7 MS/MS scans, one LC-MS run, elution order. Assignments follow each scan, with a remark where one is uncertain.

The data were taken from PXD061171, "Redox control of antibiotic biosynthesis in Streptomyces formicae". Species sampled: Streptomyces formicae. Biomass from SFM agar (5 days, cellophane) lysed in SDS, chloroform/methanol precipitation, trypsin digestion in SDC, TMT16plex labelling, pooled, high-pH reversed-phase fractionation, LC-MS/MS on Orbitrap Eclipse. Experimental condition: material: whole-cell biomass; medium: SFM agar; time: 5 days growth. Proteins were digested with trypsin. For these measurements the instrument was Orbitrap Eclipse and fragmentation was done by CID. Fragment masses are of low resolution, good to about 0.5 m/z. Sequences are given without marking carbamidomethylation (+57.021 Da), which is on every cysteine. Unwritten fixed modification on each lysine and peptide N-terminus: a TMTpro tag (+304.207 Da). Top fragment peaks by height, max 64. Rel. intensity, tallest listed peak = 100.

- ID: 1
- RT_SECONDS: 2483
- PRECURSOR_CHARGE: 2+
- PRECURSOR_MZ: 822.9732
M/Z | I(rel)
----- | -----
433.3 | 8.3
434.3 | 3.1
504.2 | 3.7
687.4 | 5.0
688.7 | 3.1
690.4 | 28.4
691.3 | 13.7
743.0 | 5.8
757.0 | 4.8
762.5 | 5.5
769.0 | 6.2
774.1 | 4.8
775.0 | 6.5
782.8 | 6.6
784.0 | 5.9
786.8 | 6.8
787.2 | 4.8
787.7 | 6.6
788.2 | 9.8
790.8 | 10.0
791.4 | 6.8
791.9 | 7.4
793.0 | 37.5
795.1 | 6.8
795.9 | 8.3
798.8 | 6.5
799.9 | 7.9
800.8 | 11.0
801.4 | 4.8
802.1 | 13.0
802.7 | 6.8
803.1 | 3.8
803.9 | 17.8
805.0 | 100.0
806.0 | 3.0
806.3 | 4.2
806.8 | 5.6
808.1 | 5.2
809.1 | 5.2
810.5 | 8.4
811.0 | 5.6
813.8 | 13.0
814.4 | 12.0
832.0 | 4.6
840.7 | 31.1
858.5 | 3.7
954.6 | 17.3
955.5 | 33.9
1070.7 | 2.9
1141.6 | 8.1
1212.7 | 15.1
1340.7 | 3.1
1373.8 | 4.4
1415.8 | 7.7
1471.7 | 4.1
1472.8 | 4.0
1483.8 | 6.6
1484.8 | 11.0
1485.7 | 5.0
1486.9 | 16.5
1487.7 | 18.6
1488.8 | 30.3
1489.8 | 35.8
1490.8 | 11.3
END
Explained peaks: y4 = 791.4 | y5 = 954.6 | b1 = 433.3 | b2 = 504.2 | b4 = 690.4 | y3-NH3 = 687.4 | p-H2O²⁺ = 813.8 | p-NH3²⁺ = 814.4 | b1+i = 434.3 | b4+i = 691.3
Assignment: QAADYSKPR at M+1
Confidence in the match: possible
Lower-ranked matches: none

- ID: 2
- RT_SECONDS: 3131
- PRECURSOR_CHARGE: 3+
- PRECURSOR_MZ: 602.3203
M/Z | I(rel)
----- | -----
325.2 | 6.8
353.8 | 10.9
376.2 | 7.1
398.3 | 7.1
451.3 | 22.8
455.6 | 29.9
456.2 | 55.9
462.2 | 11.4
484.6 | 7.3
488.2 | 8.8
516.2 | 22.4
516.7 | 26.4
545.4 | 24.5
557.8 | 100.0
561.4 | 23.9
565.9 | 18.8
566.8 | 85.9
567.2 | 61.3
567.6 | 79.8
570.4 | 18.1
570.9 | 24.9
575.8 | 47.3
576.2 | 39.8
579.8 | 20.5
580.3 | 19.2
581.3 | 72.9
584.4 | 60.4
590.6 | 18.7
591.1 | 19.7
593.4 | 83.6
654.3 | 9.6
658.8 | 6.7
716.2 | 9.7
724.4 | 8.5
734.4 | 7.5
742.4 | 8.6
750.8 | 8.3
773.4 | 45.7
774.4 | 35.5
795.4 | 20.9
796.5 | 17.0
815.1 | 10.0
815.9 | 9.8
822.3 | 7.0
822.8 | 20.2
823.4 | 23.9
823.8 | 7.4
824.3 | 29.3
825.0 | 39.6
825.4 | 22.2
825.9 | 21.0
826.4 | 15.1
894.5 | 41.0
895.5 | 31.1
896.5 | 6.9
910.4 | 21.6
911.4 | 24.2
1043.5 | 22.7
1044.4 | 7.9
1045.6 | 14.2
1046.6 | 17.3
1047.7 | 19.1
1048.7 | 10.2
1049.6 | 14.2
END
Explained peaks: y5 = 488.2 | y7 = 716.2 | y8 = 773.4 | y9 = 910.4 | y9²⁺ = 456.2 | b3 = 580.3 | b5 = 724.4 | b6 = 795.4 | b6²⁺ = 398.3 | b7 = 894.5 | b8²⁺ = 516.7 | b11²⁺ = 658.8 | b10-H2O²⁺ = 593.4 | b13-H2O²⁺ = 742.4
Assignment: GFASGAVHGDLGQGAR at M+1
Confidence in the match: confident
Lower-ranked matches: none
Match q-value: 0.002
Order not shown by the fragments: G1-A3, S4-G5, D10-L11, G12-R16

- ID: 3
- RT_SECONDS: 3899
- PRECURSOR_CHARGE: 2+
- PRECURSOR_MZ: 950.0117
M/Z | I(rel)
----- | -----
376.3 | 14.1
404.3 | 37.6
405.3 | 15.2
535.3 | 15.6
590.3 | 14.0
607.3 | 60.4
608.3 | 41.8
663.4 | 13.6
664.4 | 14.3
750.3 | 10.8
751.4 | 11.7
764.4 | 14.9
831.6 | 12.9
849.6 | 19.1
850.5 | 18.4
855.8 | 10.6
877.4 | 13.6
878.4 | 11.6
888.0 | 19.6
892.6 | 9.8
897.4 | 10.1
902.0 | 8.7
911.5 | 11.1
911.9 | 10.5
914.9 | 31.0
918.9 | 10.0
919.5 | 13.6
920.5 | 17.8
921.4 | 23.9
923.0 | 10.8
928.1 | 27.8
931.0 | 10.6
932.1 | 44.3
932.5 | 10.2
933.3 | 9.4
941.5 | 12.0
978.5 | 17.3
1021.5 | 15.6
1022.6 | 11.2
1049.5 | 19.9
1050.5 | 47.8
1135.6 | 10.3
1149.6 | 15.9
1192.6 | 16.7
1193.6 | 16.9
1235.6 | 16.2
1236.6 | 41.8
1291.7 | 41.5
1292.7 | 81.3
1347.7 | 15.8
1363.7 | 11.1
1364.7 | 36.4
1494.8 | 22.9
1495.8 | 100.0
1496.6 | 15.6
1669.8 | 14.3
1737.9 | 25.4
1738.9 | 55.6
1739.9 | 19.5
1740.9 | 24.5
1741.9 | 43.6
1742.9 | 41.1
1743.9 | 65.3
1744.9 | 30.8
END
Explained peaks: y5 = 607.3 | y8 = 877.4 | y9 = 978.5 | y10 = 1049.5 | y12 = 1235.6 | y13 = 1363.7 | y14 = 1494.8 | b1 = 404.3 | b2 = 535.3 | b3 = 663.4 | b4 = 750.3 | b5 = 849.6 | b6 = 920.5 | b7 = 1021.5 | b8 = 1135.6 | b9 = 1192.6 | b10 = 1291.7 | y5-NH3 = 590.3 | b5-H2O = 831.6 | a1 = 376.3 | a6 = 892.6 | b7+i = 1022.6
Assignment: VMQSVATNGVPATYR at M+1
Confidence in the match: confident
Lower-ranked matches: none
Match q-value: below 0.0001
Order not shown by the fragments: P11-R15

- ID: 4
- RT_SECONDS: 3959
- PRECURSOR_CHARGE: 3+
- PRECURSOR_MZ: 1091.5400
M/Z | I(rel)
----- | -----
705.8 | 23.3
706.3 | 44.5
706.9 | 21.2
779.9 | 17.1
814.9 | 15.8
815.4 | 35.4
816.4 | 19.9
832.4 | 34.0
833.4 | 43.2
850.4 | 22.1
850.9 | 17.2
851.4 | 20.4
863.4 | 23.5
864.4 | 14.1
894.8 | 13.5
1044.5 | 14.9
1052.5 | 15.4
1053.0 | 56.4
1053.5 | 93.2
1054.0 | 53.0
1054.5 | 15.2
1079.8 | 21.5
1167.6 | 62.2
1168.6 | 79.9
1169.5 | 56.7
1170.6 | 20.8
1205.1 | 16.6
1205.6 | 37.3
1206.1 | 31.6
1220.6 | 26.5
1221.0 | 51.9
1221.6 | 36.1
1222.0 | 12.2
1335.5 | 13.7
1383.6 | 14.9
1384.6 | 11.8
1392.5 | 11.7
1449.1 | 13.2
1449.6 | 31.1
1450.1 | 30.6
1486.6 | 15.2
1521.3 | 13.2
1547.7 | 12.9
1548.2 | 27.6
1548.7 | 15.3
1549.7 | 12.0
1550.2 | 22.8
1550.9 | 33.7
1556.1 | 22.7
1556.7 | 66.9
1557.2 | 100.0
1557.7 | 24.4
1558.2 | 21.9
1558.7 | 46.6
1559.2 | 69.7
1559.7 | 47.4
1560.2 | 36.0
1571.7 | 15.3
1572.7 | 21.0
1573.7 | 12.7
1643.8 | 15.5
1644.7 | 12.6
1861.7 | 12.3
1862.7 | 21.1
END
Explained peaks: y7 = 832.4 | y10 = 1167.6 | y12 = 1383.6 | y14 = 1571.7 | y19²⁺ = 1205.1 | b6 = 863.4 | b8²⁺ = 706.3 | b10²⁺ = 814.9 | b11²⁺ = 850.4 | b15²⁺ = 1053.0 | b18²⁺ = 1220.6 | b22²⁺ = 1449.1 | b24²⁺ = 1548.7 | b6+i = 864.4 | y12+i = 1384.6
Assignment: ANNGSDKDFAASTTDGYDQITDVTR at M+2
Confidence in the match: possible
Lower-ranked matches: ANN[+0.9840]GSDKDFAASTTDGYDQITDVTR at M+1 (unlikely); AN[+0.9840]NGSDKDFAASTTDGYDQITDVTR at M+1 (unlikely)

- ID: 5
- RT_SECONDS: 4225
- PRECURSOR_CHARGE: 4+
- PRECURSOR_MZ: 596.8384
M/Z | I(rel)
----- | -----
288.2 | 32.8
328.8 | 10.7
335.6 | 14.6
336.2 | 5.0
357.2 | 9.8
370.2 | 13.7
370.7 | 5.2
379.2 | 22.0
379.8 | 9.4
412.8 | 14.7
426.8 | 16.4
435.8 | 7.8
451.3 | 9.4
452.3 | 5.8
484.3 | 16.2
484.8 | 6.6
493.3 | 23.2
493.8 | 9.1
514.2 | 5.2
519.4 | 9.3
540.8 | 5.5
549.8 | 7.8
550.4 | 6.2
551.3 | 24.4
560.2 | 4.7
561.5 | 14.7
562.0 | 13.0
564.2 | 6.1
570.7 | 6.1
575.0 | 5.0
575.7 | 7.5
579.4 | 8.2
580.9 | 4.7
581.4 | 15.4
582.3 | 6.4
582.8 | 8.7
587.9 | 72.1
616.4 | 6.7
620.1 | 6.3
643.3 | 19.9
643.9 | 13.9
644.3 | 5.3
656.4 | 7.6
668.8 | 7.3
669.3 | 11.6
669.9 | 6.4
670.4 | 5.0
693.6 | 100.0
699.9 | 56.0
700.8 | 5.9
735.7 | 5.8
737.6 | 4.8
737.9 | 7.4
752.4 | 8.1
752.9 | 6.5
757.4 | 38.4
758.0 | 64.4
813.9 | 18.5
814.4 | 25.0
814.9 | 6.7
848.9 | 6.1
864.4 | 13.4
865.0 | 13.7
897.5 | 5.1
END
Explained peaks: y2 = 288.2 | y4 = 514.2 | y12²⁺ = 643.3 | y13²⁺ = 699.9 | y15²⁺ = 814.4 | y16²⁺ = 865.0 | b2 = 519.4 | b3 = 656.4 | b3²⁺ = 328.8 | b4²⁺ = 379.2 | b6²⁺ = 493.3 | b10-H2O²⁺ = 669.3 | b4 or y14²⁺ = 757.4
Assignment: LTHTIDLTGVTAADRPELR at M+1
Confidence in the match: confident
Lower-ranked matches: none
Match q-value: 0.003
Order not shown by the fragments: L1-T2, I5-D6, T8-R15, P16-E17, L18-R19

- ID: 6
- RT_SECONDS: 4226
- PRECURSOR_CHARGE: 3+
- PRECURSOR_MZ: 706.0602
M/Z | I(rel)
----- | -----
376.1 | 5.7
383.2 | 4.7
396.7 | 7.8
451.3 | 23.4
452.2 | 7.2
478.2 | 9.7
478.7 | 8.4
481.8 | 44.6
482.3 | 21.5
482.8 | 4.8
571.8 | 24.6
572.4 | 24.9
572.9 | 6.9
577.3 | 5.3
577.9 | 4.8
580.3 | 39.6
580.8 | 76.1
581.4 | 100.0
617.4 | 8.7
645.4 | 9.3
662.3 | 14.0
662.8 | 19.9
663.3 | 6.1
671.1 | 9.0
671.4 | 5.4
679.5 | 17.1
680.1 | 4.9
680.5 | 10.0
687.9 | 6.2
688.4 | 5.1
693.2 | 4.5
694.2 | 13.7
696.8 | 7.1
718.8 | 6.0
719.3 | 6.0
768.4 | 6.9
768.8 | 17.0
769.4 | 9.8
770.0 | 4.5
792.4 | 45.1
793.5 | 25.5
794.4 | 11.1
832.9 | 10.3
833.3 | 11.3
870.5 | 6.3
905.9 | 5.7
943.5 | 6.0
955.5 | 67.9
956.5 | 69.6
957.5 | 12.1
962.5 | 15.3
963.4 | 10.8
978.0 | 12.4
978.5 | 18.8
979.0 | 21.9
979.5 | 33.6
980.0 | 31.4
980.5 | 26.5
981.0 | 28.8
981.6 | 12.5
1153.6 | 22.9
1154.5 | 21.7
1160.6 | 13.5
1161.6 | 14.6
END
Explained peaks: y1 = 451.3 | y2 = 580.3 | y3 = 679.5 | y4 = 794.4 | y6 = 962.5 | y6²⁺ = 481.8 | y8 = 1160.6 | y8²⁺ = 580.8 | y9²⁺ = 662.8 | y13²⁺ = 870.5 | b1 = 376.1 | b5 = 792.4 | b6 = 955.5 | b8 = 1153.6 | b8²⁺ = 577.3 | b11²⁺ = 718.8 | b12²⁺ = 768.4 | b13²⁺ = 832.9 | y8-H2O²⁺ = 571.8 | y1+i = 452.2 | b5+i = 793.5 | y6+i = 963.4
Assignment: APYGVYPTPADVEK at M+1
Confidence in the match: confident
Lower-ranked matches: none
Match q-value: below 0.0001
Order not shown by the fragments: P2-V5, P7-T8, P9-A10

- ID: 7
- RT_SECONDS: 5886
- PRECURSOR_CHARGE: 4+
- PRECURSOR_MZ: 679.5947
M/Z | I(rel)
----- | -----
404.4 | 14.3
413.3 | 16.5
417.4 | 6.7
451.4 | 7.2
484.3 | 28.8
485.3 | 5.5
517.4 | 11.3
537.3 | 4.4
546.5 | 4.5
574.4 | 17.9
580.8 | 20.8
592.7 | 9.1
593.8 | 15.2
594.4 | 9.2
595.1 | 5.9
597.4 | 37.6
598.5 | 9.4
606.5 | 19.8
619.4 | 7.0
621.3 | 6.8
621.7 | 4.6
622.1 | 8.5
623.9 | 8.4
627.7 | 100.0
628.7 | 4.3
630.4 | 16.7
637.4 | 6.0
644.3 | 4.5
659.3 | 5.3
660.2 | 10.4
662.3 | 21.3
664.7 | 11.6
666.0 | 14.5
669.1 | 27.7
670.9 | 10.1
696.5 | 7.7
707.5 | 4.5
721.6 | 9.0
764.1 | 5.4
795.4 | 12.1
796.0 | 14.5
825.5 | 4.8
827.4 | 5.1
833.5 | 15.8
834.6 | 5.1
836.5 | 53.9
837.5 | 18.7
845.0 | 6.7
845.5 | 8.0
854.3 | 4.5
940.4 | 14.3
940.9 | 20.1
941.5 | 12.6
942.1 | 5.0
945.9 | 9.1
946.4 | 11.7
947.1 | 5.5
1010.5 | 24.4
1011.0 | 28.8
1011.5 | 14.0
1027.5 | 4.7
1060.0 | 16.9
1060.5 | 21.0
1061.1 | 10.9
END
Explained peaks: y3 = 413.3 | y4 = 484.3 | y5 = 597.4 | y6 = 696.5 | y7 = 825.5 | y9 = 1027.5 | y14²⁺ = 827.4 | y16³⁺ = 627.7 | y17³⁺ = 666.0 | b1 = 404.4 | b2 = 517.4 | b3 = 574.4 | b4 = 721.6 | b5 = 836.5 | b11²⁺ = 795.4 | b12²⁺ = 845.0 | b14²⁺ = 945.9 | b16²⁺ = 1060.0 | a3 = 546.5 | y16²⁺ or y8 = 940.4 | b15²⁺ or y9-NH3 = 1010.5 | y4+i = 485.3 | y5+i = 598.5 | b5+i = 837.5
Assignment: VLGFDPEQTFEVSDEVLAHTR with a sodium ion in place of a proton (+21.982 Da); the site is not settled
Confidence in the match: probable
Lower-ranked matches: none